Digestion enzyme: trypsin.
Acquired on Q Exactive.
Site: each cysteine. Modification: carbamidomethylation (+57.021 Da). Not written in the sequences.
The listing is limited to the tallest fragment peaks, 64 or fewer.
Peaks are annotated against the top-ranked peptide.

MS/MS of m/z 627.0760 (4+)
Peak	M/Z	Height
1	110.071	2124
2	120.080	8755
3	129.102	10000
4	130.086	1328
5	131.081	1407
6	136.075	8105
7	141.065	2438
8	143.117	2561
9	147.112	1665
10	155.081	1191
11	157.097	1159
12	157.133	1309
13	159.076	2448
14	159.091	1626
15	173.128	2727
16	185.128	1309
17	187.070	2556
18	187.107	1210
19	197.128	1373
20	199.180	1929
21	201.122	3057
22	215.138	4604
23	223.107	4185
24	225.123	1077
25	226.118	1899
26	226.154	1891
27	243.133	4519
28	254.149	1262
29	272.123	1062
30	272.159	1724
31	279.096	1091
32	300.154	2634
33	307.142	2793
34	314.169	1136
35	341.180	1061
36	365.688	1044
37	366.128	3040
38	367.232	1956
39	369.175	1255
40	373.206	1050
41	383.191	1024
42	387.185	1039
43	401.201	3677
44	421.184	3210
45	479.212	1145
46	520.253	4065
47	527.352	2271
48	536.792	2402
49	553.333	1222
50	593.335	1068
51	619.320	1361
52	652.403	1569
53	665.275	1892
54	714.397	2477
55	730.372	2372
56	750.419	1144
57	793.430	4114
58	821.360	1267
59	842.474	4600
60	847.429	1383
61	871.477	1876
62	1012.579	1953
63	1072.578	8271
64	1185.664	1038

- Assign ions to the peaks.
  y1-H2O+: 129.102
y1-NH3+: 130.086
immonium Y: 136.075
y1+: 147.112
a2+: 159.076
b2+: 187.070
int(DVG): 272.123
a3+: 272.159
b3+: 300.154
y2+: 307.142
int(ALE): 314.169
int(PKD): 341.180
int(SYD): 366.128
b4-H2O+: 369.175
b4+: 387.185
int(SALE): 401.201
y3+: 421.184
int(DLSY): 479.212
y4+: 520.253
y9++: 536.792
int(PKDIV): 553.333
y10++: 593.335
y5+: 619.320
int(PKDIVV): 652.403
b6+: 665.275
y12++: 714.397
y14++: 793.430
b8+: 821.360
y7+: 847.429
y16++: 871.477
y9+: 1072.578
y10+: 1185.664

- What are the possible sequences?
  {"ADLSYDVGVSALEIPKDIVVNCK": "99%"}